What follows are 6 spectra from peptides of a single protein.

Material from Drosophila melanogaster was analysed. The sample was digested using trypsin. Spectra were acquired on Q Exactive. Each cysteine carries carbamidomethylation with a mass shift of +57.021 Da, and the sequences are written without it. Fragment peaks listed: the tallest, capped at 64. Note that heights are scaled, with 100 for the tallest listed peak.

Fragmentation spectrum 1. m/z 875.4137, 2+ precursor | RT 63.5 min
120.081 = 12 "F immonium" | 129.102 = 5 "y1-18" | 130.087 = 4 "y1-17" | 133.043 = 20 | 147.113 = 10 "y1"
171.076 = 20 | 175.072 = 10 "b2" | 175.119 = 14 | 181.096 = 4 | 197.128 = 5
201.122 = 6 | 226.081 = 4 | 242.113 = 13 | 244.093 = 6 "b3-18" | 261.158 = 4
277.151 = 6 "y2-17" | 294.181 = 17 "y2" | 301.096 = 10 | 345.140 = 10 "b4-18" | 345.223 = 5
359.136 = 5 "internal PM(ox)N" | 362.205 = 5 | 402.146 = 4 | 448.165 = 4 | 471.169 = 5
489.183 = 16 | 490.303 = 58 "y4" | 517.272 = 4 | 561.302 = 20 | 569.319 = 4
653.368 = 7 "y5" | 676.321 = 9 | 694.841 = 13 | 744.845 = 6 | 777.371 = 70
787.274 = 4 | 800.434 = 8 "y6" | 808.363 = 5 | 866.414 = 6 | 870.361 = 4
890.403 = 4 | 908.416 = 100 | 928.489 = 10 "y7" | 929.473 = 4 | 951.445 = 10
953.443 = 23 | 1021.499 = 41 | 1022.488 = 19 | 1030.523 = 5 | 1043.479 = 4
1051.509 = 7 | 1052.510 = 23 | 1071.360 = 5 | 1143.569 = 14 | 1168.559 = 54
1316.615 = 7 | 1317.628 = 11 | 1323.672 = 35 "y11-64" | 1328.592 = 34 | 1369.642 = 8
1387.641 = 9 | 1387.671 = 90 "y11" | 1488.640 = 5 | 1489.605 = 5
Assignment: SSSTPM(ox)NTQFYPVFK
Probability correct: 0.99
Further peaks fit a co-eluting peptide: TSACCFLMTDSEVAR (2+, m/z 874.37): y1 175.119, y3 345.223, y5 561.302, y6 676.321, y7 777.371, y8 908.416, y9 1021.499, y10 1168.559, y11 1328.592

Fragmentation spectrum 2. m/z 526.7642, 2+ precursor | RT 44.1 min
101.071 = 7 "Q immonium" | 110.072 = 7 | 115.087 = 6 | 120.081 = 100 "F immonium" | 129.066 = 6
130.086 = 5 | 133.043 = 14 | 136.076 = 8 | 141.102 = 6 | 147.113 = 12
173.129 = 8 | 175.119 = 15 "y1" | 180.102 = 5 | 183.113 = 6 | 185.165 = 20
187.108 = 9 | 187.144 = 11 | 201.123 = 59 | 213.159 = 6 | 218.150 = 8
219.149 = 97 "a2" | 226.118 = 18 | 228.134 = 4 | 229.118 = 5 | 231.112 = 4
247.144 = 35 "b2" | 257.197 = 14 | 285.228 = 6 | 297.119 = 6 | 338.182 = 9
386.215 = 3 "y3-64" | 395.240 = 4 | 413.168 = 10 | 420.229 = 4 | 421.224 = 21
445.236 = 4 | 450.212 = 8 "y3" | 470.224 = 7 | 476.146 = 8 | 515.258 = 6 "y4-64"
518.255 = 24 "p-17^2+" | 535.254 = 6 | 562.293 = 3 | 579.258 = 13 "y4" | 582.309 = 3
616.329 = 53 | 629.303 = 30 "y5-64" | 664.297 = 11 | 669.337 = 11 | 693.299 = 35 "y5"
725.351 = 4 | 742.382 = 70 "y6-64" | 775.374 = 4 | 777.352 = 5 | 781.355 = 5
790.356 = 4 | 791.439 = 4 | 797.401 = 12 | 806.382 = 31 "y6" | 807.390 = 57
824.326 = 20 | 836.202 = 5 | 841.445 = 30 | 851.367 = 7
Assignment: FVLNEQM(ox)R
Probability correct: 0.99
Further peaks fit a co-eluting peptide: DLCEDAMAK (2+, m/z 526.72): y1 147.113, y2 218.150, b2 229.118, y4 420.229, y5 535.254, y6 664.297, y7 824.326

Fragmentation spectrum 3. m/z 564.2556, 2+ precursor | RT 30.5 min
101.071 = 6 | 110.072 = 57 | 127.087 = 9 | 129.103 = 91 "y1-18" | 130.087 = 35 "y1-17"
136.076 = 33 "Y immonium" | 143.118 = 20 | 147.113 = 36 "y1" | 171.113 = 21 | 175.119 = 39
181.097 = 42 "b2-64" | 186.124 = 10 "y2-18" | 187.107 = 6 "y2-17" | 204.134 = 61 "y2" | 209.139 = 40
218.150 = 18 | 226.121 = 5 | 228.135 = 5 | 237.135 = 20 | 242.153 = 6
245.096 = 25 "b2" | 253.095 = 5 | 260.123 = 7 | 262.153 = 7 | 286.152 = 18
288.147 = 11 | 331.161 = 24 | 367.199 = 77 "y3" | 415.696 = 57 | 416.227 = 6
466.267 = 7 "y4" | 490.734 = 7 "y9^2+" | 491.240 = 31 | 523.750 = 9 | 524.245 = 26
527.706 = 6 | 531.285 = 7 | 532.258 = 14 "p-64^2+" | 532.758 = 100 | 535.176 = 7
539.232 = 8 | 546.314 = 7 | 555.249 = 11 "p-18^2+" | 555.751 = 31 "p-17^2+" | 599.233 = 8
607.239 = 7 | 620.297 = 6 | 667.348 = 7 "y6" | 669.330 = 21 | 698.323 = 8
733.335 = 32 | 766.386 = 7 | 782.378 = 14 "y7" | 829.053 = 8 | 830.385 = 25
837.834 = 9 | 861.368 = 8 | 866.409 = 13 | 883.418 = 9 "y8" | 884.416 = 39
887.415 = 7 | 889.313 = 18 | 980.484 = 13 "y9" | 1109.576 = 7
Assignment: M(ox)PTDNSVYGK
Probability correct: 0.99

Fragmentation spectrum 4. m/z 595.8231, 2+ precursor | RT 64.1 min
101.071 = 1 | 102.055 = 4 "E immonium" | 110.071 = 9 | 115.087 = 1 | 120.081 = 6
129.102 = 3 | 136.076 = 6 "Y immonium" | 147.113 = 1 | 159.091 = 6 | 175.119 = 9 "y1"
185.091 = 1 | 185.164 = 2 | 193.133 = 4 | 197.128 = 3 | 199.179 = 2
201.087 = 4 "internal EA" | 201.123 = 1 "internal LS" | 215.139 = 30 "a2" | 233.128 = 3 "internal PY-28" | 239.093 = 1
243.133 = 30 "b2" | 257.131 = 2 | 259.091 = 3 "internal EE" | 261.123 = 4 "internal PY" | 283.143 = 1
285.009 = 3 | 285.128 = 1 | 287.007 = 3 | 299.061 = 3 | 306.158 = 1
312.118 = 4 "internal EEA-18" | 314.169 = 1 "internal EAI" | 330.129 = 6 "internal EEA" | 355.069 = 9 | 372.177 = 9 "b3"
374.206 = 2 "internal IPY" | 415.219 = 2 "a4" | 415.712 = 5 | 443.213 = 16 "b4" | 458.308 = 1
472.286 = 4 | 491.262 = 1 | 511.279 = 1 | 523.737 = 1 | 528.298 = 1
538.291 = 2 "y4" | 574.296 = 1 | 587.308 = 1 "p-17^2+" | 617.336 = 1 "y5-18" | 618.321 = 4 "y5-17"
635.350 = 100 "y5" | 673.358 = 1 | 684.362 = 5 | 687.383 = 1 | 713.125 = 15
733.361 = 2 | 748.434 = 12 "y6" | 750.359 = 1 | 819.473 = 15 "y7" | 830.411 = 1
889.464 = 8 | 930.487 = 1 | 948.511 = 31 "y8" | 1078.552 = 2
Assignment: LEEAIPYLSR
Probability correct: 0.99

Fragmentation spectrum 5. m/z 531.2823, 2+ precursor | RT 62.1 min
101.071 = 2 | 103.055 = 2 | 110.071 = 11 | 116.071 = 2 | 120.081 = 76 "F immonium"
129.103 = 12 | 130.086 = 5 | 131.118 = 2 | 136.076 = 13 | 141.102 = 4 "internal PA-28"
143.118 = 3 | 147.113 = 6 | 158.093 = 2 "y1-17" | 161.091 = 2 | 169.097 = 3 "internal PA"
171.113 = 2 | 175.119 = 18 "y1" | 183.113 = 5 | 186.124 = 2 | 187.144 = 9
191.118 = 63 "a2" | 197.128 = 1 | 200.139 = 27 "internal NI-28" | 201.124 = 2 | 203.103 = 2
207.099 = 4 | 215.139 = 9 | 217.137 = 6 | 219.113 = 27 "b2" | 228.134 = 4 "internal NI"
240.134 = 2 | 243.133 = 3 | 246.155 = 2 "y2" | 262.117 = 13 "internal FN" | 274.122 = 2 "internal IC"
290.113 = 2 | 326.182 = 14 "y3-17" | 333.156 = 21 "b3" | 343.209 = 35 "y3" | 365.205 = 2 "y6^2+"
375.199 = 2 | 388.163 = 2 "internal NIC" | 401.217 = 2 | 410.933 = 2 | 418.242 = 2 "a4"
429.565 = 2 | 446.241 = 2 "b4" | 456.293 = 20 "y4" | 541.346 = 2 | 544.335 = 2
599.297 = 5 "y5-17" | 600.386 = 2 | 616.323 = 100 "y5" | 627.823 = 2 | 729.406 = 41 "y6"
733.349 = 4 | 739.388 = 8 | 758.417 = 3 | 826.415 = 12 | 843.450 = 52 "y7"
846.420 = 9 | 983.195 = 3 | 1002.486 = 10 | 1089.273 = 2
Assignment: AFNICLPAR
Probability correct: 0.99

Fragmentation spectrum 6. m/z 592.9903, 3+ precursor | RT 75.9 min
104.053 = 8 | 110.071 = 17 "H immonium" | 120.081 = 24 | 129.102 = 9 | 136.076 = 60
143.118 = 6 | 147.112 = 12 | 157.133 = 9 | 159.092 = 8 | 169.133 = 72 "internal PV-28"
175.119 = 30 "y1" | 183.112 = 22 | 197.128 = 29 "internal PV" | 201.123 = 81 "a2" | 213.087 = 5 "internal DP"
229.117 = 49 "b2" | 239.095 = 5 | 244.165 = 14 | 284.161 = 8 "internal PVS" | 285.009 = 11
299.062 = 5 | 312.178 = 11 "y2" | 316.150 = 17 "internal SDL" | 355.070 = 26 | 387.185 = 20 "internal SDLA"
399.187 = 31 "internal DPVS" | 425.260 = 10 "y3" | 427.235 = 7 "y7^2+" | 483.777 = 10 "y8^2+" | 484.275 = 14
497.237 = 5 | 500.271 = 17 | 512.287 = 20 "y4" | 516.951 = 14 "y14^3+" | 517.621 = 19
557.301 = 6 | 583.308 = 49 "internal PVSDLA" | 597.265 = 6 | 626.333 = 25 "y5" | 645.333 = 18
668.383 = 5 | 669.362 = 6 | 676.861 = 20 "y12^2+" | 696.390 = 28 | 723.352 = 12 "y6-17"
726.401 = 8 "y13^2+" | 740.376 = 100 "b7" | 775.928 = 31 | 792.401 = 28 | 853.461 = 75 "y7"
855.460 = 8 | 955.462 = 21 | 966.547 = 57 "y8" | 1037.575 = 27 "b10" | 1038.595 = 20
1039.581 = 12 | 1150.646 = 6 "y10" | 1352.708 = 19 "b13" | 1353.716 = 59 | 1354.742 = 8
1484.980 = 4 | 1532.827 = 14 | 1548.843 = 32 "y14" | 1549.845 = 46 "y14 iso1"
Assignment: IDPVSDLALINNSLHR
Probability correct: 0.99

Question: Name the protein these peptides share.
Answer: GH18077p (Dmel\CG6614, Q9VKG0).

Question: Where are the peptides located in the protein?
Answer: IDPVSDLALINNSLHR (379-394), FVLNEQMR (395-402), SSSTPMNTQFYPVFK (802-816), MPTDNSVYGK (866-875), AFNICLPAR (940-948), LEEAIPYLSR (968-977).

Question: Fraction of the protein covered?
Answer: Coverage: 68 of 1058 residues, 6%.